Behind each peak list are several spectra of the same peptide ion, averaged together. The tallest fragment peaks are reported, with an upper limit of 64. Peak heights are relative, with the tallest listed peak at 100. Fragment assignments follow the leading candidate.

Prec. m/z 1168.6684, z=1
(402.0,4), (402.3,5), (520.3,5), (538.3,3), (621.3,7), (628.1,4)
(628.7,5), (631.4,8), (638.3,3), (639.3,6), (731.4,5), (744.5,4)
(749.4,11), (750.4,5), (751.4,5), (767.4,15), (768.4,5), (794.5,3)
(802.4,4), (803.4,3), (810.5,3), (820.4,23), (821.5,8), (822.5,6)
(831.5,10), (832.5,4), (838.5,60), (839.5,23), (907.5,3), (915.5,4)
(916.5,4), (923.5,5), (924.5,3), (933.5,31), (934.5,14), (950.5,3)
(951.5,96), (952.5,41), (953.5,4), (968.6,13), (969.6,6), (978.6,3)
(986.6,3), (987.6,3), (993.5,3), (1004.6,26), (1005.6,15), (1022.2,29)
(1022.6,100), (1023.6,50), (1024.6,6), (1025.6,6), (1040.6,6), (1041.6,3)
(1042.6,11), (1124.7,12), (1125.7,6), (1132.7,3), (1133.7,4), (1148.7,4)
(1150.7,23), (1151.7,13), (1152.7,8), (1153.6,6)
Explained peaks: 631.4 (y6); 831.5 (y8); 968.6 (y9); 767.4 (b7); 838.5 (b8); 951.5 (b9); 1022.6 (b10); 520.3 (b5-H2O); 621.3 (b6-H2O); 749.4 (b7-H2O); 820.4 (b8-H2O); 933.5 (b9-H2O); 1004.6 (b10-H2O); 1150.7 (parent-H2O); 750.4 (b7-H2O M+1); 768.4 (b7 M+1); 821.5 (b8-H2O M+1); 832.5 (y8 M+1); 839.5 (b8 M+1); 934.5 (b9-H2O M+1); 952.5 (b9 M+1); 969.6 (y9 M+1); 1005.6 (b10-H2O M+1); 1023.6 (b10 M+1)
Sequence: TVHSLTQALAK
Est. probability: 99%
PTMs: none
Calculated monoisotopic mass: 1167.6612 Da
Bonds covered: 7 of 10
Protein: Aspartate carbamoyltransferase catalytic subunit (pyrB, P0A786)

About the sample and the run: The sample was prepared from Escherichia coli. Fragmentation method: CID. Fragments were measured at unit resolution, so match them within 0.5 m/z.